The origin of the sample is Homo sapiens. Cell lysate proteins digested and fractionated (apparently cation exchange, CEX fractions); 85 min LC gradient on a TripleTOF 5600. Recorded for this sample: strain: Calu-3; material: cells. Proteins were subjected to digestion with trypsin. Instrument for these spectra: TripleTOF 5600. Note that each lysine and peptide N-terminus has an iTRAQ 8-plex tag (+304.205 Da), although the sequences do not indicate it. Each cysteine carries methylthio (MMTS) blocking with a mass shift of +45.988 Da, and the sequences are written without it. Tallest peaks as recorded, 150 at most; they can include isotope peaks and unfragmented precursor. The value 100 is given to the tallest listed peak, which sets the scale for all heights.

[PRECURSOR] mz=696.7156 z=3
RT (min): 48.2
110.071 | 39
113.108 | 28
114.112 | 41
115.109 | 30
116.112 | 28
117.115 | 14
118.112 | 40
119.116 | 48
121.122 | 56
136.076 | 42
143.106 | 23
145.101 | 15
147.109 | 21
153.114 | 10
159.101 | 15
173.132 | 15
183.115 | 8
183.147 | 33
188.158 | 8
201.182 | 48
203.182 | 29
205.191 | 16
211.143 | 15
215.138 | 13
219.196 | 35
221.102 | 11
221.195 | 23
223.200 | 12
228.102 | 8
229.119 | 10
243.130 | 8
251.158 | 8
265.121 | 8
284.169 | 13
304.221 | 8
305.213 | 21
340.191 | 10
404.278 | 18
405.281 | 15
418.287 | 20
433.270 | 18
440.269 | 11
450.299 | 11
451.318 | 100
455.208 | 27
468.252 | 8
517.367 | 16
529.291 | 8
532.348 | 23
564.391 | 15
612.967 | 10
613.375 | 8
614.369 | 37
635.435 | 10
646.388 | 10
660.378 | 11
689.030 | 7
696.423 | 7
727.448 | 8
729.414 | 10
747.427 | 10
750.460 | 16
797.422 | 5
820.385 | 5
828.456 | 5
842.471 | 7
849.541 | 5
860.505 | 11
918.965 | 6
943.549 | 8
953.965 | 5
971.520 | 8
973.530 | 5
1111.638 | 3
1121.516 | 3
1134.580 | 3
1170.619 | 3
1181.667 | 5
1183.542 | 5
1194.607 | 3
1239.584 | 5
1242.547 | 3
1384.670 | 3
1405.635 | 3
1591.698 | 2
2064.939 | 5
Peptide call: QVQSLTCEVDALK
Probability: 0.99
PTMs: only the fixed ones
Calculated monoisotopic mass: 2087.1216 Da
Mass error: +1.6 ppm
Intensity explained: 40%
Bonds covered: 9 of 12
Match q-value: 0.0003
Observed mass: 2087.125 Da
Residues the ladder does not order: Q3-S4, T6-E8
Ion assignments:
451.318: y1
121.122: reporter
119.116: reporter
114.112: reporter
118.112: reporter
115.109: reporter
113.108: reporter
116.112: reporter
532.348: b2
305.213: intact tag
433.270: b1
750.460: y4
564.391: y2
117.115: reporter
860.505: b5
747.427: b4
729.414: b4-H2O
635.435: y3
943.549: b6-H2O
849.541: y5
1239.584: b8